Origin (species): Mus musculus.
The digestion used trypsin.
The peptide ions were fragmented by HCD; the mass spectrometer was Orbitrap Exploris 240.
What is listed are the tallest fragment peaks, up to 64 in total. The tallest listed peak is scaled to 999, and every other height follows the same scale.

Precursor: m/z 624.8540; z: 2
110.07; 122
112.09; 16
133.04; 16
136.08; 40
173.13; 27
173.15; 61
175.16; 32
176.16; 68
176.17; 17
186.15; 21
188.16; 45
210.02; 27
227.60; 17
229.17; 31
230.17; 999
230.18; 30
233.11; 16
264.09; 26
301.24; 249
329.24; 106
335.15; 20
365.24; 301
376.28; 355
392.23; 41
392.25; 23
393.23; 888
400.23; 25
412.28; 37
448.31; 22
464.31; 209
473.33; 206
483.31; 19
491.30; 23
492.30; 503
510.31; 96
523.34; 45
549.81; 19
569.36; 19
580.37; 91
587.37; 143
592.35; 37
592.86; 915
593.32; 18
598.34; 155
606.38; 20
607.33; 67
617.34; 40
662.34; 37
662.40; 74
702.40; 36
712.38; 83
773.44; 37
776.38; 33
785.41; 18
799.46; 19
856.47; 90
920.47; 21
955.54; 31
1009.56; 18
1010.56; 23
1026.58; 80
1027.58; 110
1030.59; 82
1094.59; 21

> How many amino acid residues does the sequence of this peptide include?
The peptide has 7 residues.

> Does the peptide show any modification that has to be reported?
Yes, the peptide carries a TMT 6/10/11-plex tag on the N-terminus, oxidation on M2 and a TMT 6/10/11-plex tag on K7.

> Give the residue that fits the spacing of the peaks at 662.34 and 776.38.
The residue mass of asparagine (N) is 114.04, which matches the gap of 114.04.

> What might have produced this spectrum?
[+229.1629]-VM[+15.9949]ADNPK[+229.1629] (confidence 0.99)

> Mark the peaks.
376.28 is y1+ +K[+229.1629], 473.33 is y2+ +P, 587.37 is y3+ +N, 702.40 is y4+ +D, 773.44 is y5+ +A, 920.47 is y6+ +M[+15.9949], 329.24 is b1+ +[+229.1629]-V, 662.34 is b4+ +M[+15.9949]AD, 776.38 is b5+ +N, 569.36 is y3-H2O+, 856.47 is y6-CH4SO+, 412.28 is b2-CH4SO+, 483.31 is b3-CH4SO+, 598.34 is b4-CH4SO+, 712.38 is b5-CH4SO+, 301.24 is a1+, 592.86 is parent-CH4SO++, 230.17 is whole tag